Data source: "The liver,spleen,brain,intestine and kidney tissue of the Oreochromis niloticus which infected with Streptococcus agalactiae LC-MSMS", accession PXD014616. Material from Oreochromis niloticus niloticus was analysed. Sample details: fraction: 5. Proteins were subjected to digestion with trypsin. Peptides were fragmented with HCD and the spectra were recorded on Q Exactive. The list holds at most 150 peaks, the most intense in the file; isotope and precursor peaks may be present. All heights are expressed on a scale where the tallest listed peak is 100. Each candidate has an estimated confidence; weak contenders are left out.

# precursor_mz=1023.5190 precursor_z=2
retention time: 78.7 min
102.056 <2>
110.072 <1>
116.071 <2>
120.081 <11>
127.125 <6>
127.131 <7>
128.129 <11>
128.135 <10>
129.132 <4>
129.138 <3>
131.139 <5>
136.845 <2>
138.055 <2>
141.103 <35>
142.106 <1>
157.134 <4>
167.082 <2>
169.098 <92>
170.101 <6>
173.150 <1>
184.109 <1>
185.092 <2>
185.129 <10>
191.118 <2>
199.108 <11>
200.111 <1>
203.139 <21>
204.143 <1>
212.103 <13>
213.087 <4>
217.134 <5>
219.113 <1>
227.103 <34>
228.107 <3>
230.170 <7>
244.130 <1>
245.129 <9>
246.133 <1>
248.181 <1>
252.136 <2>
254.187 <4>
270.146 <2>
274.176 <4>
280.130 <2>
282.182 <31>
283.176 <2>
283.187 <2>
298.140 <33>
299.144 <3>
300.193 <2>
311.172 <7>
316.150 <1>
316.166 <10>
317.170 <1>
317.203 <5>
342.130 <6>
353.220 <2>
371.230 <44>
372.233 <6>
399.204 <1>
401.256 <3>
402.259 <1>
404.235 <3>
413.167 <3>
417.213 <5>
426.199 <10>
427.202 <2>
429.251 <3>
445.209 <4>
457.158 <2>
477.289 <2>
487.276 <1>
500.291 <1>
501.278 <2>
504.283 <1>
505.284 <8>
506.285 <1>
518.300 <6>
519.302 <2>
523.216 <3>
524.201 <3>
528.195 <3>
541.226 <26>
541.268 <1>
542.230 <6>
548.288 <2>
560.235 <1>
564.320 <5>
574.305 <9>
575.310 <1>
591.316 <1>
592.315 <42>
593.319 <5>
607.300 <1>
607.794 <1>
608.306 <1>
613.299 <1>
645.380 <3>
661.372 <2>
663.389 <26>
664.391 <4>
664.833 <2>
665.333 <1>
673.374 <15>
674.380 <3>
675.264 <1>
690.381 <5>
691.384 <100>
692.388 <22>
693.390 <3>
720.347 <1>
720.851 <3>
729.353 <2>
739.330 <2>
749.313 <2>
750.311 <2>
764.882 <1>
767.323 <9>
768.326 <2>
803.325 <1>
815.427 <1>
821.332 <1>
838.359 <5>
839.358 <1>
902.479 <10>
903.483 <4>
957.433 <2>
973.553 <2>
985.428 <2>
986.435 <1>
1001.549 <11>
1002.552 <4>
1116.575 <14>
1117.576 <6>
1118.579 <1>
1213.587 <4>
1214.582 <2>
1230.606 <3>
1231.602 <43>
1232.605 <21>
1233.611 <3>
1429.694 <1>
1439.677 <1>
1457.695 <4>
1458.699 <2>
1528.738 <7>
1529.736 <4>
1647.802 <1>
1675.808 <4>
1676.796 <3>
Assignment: [TMT6plex]-SSTSVPNVDDPEAFPALA (0.99)
Mods: a TMT 6/10/11-plex tag on the N-terminus
Formula: C87[13C]4H141N20[15N]O32
Theoretical neutral mass: 2045.0156 Da
Share of listed intensity explained: 89%
Ions assigned: E immonium 102.056, F immonium 120.081, reporter 127.125, reporter 127.131, reporter 128.129, reporter 128.135, reporter 129.132, reporter 129.138, reporter 131.139, int PA-CO 141.103, int PA-CO M+1 142.106, int PA 169.098, int PA M+1 170.101, int PN-CO 184.109, int DP-CO 185.092, y2-H2O 185.129, int AF-CO 191.118, int PE-CO 199.108, int PE-CO M+1 200.111, y2 203.139, y2 M+1 204.143, int PN 212.103, int DP 213.087, int FP-CO 217.134, int AF 219.113, int PE 227.103, int PE M+1 228.107, intact tag 230.170, int FP 245.129, int FP M+1 246.133, y3 274.176, int PEA-H2O 280.130, int PAL 282.182, int PAL M+1 283.187, int PEA 298.140, int PEA M+1 299.144, int VPN 311.172, int AFP 316.166, int AFP M+1 317.170, b1 317.203, int DPE 342.130, y4-H2O 353.220, y4 371.230, y4 M+1 372.233, b2 404.235, int DPEA 413.167, int PNVD 426.199, int PNVD M+1 427.202, int FPAL 429.251, int PEAF 445.209, int DDPE 457.158, a3 477.289, b3-H2O 487.276, b3 505.284, b3 M+1 506.285, y5 518.300, y5 M+1 519.302, int PNVDD 541.226, int PNVDD M+1 542.230, a4 564.320, b4-H2O 574.305, b4-H2O M+1 575.310, b4 592.315, b4 M+1 593.319, int PEAFPA 613.299, a5 663.389, a5 M+1 664.391, b5-H2O 673.374, b5-H2O M+1 674.380, b5 691.384, b5 M+1 692.388, b5 M+2 693.390, y8 815.427, b7 902.479, b7 M+1 903.483, a8 973.553, b8 1001.549, b8 M+1 1002.552, b9 1116.575, b9 M+1 1117.576, b9 M+2 1118.579, b10-H2O 1213.587, b10-H2O M+1 1214.582, b10 1231.602, b10 M+1 1232.605, b10 M+2 1233.611, b12-H2O 1439.677, b12 1457.695, b12 M+1 1458.699, b13 1528.738, b13 M+1 1529.736, a14 1647.802, b14 1675.808